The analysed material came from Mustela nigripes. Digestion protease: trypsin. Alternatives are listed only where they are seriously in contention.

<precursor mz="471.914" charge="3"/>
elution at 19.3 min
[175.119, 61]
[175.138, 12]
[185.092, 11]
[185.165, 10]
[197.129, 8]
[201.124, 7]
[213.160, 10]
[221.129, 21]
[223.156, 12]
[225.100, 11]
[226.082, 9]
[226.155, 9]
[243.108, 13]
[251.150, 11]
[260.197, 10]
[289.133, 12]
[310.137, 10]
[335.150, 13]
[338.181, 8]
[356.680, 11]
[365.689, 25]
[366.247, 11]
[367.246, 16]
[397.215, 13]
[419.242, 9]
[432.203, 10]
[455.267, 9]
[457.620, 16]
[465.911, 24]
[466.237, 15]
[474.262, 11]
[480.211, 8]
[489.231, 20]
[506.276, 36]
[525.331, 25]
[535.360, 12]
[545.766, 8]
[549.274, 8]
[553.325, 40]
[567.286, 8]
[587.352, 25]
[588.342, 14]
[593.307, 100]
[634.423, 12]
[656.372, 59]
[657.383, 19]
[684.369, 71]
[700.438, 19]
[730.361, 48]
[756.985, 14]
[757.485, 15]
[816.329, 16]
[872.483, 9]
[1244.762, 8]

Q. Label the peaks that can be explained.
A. 175.119: y1, 419.242: y3, 506.276: y4, 593.307: y5, 730.361: y6, 365.689: y6²⁺, 367.246: b3, 553.325: b4, 684.369: b5, 289.133: y2-NH3, 356.680: y6-H2O²⁺, 525.331: a4, 656.372: a5, 465.911: p-H2O³⁺, 466.237: p-NH3³⁺, 201.124: internal SL, 225.100: internal HS

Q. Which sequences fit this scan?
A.
1. RPLWMHSSLMR, probability 0.99

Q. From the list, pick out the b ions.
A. b3, b4 and b5.

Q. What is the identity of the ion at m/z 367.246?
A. The ion b3 accounts for m/z 367.246: the first 3 residues (RPL), charge 1+.